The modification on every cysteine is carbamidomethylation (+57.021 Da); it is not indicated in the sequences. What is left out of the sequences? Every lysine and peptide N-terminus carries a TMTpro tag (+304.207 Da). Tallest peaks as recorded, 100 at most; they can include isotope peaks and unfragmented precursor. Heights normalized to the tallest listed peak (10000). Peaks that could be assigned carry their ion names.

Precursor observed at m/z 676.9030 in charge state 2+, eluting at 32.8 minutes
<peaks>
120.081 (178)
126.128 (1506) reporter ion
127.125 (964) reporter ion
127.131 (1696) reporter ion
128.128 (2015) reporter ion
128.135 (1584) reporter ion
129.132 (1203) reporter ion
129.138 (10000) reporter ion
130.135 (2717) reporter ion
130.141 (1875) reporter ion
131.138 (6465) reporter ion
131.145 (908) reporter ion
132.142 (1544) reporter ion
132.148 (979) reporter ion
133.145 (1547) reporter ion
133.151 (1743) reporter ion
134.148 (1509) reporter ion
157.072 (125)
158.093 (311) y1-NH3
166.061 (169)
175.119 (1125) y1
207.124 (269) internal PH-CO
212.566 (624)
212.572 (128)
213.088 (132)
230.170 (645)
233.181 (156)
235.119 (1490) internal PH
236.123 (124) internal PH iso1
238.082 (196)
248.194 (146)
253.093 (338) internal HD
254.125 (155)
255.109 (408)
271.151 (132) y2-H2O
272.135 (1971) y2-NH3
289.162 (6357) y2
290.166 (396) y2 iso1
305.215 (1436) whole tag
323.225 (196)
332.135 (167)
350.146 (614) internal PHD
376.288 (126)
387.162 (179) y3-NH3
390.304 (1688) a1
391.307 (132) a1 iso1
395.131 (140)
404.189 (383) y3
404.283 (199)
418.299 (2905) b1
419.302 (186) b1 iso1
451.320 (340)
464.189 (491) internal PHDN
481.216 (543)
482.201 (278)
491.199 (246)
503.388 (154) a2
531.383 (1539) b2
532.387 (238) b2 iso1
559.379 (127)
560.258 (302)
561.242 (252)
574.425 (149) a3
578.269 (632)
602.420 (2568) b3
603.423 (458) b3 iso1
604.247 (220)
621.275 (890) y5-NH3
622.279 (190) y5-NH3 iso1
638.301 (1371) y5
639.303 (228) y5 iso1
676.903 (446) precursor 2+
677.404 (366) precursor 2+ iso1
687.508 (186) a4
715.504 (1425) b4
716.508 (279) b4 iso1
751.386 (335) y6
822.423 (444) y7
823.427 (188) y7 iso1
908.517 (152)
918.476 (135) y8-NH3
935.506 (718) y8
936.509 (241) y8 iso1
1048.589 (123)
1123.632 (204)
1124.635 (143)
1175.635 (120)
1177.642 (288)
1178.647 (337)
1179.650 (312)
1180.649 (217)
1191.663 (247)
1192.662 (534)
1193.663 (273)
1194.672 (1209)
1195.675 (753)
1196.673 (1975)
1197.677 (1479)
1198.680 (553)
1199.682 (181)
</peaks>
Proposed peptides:
1. IIALPHDNR | 0.99
Mods: only the fixed ones | Elemental formula: C54[13C]7H102N16[15N]2O16 | Bond coverage: 7 of 8 | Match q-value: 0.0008 | Source protein: WD repeat-containing protein 37 (Wdr37, A0ABK0LE87) | Protein's organism: Rattus norvegicus | Neutral mass: 1351.791 Da

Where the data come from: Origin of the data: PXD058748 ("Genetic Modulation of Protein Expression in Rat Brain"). The material is from Rattus norvegicus. Conditions of this sample: material: whole brain. Protein cleavage by trypsin. Measured on Orbitrap Fusion (HCD).